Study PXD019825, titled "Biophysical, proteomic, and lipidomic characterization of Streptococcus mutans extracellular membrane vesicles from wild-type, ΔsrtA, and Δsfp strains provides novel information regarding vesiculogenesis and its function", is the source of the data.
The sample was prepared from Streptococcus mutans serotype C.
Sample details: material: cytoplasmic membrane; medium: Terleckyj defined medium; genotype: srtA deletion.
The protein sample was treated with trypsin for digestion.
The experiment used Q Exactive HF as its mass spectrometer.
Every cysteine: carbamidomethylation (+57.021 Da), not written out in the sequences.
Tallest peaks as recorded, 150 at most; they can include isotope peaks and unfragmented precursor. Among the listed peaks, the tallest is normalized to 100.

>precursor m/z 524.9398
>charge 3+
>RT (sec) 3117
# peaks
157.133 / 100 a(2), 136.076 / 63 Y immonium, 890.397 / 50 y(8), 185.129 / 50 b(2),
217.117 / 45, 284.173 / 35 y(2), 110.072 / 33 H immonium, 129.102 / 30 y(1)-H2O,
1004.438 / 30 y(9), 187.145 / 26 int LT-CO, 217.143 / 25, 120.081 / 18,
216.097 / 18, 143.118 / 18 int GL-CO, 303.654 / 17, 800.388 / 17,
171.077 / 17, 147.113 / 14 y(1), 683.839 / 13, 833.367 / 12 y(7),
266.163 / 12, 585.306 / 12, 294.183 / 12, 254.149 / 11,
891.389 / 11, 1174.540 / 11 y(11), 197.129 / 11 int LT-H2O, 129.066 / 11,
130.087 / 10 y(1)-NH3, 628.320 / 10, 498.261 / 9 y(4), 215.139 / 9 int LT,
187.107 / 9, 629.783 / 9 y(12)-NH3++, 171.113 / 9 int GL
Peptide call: ALLTGLNGGYDDVHK (confidence 99%)
Elemental formula: C69H109N19O23 | Matched intensity: 67% | Bond coverage: 8 of 14 | Protein: Formate acetyltransferase (pfl, Q59934) | Protein positions: 441-455 | Organism: Streptococcus mutans